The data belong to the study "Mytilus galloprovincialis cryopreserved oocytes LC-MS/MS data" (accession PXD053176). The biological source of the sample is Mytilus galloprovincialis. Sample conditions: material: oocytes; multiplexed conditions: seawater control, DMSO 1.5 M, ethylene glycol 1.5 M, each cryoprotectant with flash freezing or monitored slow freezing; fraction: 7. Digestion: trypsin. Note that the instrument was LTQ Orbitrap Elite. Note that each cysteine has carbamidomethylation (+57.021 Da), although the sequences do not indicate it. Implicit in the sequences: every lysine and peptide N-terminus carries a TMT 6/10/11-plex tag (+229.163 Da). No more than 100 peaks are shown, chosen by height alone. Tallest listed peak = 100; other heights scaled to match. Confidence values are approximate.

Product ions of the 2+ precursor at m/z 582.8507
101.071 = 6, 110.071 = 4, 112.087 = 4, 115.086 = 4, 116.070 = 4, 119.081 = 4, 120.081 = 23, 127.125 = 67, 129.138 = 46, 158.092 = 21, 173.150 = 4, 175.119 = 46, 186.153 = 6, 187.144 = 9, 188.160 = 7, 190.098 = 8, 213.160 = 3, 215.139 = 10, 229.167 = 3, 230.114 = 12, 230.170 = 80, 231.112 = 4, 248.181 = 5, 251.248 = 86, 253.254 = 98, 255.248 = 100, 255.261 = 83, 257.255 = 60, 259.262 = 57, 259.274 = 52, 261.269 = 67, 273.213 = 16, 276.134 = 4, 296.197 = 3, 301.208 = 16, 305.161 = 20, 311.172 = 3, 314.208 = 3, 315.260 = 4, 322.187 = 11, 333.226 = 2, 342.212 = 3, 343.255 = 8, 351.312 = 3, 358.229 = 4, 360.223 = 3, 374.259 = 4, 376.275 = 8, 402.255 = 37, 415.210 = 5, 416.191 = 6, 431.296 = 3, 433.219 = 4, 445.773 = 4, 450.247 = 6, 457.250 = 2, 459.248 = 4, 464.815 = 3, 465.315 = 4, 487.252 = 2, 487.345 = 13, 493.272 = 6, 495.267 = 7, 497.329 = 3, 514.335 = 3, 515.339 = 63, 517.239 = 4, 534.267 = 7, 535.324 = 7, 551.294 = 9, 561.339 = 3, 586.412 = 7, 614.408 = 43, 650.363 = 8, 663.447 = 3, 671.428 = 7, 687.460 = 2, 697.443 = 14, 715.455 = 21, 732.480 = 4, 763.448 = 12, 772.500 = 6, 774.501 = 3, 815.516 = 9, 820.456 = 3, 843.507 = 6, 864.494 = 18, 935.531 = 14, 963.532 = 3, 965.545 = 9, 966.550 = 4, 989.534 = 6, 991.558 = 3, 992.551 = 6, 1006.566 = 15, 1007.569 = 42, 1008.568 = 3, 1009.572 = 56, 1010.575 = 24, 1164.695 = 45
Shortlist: {"ATLVTQFR": "99%"}
Modifications: only the fixed ones; Chemical formula: C50[13C]4H90N13[15N]O14; Theoretical neutral mass: 1163.6865 Da; Precursor error: +0.3 ppm; Explained intensity: 41%; Residues whose order the peaks leave open: none
Identified fragments:
* 101.071 = imm(Q)
* 112.087 = imm(R-NH3)
* 120.081 = imm(F)
* 127.125 = reporter
* 129.138 = reporter
* 158.092 = y1-NH3
* 175.119 = y1
* 230.170 = tag ion
* 273.213 = a1
* 296.197 = internal TLV-H2O
* 301.208 = b1
* 305.161 = y2-NH3
* 314.208 = internal TLV
* 322.187 = y2
* 374.259 = a2
* 402.255 = b2
* 433.219 = y3-NH3
* 450.247 = y3
* 487.345 = a3
* 497.329 = b3-H2O
* 515.339 = b3
* 534.267 = y4-NH3
* 551.294 = y4
* 586.412 = a4
* 614.408 = b4
* 650.363 = y5
* 687.460 = a5
* 697.443 = b5-H2O
* 715.455 = b5
* 763.448 = y6
* 815.516 = a6
* 843.507 = b6
* 864.494 = y7
* 1164.695 = precursor